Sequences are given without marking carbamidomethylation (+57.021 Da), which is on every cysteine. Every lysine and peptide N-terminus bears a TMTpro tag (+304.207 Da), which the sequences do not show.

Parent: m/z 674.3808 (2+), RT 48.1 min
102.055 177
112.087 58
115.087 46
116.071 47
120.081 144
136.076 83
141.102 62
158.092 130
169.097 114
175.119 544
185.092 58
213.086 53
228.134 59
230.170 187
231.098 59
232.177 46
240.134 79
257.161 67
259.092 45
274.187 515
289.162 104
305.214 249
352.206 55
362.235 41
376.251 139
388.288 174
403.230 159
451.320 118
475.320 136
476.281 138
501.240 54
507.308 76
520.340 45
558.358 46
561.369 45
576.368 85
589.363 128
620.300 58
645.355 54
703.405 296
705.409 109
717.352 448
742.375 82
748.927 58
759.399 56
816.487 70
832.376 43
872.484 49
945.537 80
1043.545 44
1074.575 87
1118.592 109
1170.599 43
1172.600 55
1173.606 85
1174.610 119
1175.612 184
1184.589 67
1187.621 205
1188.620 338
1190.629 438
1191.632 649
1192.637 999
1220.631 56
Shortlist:
  GNINIEEVR, near certain, 99%
PTMs: only the fixed ones; Precursor mass error: -0.6 ppm; Explained intensity: 33%; Bond coverage: 8 of 8; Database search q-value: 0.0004; Neutral mass: 1346.747 Da; Stretches of unproven order: none
Peak assignments: 102.055 immonium E, 112.087 immonium R-NH3, 158.092 y1-NH3, 175.119 y1, 257.161 y2-NH3, 274.187 y2, 305.214 whole tag, 362.235 b1, 403.230 y3, 476.281 b2, 561.369 a3, 589.363 b3, 645.355 y5, 703.405 b4, 742.375 y6-NH3, 759.399 y6, 816.487 b5, 872.484 y7, 945.537 b6, 1074.575 b7

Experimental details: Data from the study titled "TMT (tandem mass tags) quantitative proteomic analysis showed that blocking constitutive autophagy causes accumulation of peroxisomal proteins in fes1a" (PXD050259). Species sampled: Arabidopsis thaliana. Recorded for this sample: material: seedlings; medium: MS solid medium. Digest: trypsin. Mass spectrometer Q Exactive HF, fragmentation HCD.